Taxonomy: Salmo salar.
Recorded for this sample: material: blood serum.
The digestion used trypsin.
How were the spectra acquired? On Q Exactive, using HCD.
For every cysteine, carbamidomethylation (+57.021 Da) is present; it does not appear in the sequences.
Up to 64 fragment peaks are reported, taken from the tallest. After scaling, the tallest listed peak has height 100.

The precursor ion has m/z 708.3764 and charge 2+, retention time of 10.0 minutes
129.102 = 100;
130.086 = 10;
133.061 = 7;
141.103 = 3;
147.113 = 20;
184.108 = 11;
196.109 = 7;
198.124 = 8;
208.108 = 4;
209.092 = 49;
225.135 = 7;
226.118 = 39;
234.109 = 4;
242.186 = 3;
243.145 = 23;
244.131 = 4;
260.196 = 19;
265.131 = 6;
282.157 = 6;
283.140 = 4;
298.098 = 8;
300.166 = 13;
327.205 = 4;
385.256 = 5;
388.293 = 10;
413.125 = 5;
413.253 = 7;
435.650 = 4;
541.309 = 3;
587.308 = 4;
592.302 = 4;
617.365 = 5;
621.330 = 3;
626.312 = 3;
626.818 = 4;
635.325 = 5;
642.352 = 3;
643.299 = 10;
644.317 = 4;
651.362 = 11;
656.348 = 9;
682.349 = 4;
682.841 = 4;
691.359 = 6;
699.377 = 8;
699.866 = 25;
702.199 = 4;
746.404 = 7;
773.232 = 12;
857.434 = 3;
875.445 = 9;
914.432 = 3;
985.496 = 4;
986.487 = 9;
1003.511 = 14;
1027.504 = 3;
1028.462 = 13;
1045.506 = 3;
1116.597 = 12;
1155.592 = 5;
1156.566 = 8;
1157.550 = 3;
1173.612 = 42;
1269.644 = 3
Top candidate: NKGLQEENDKLK [0.99]
Modifications: none; Theoretical neutral mass: 1414.7416 Da; Mass error: -2.4 ppm; Explained intensity: 70%; Backbone bonds with an ion: 10 of 11; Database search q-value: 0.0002; From protein: Leucine-rich repeat-containing protein DDB_G0290503 isoform X1 (LOC106569441, A0ABM3CUI0); Protein positions: 2111-2122; Organism: Salmo salar; Measured neutral mass: 1414.738 Da
Labelled peaks:
mz,ion
129.102,y1-H2O
1173.612,y10
226.118,b2-NH3
699.866,precursor-NH3^2
243.145,b2
147.113,y1
260.196,y2
1003.511,y8
300.166,b3
1028.462,b9
1116.597,y9
651.362,y11^2
130.086,y1-NH3
388.293,y3
875.445,y7
986.487,y8-NH3
1156.566,b10
699.377,precursor-H2O^2
413.253,b4
746.404,y6
225.135,b2-H2O
282.157,b3-H2O
635.325,b11^2
385.256,a4
617.365,y5
1155.592,y10-H2O
283.140,b3-NH3
985.496,y8-H2O
626.818,b11-NH3^2
244.131,int(DK)
587.308,y10^2
857.434,y7-H2O
242.186,y2-H2O
642.352,y11-H2O^2
541.309,b5
1269.644,b11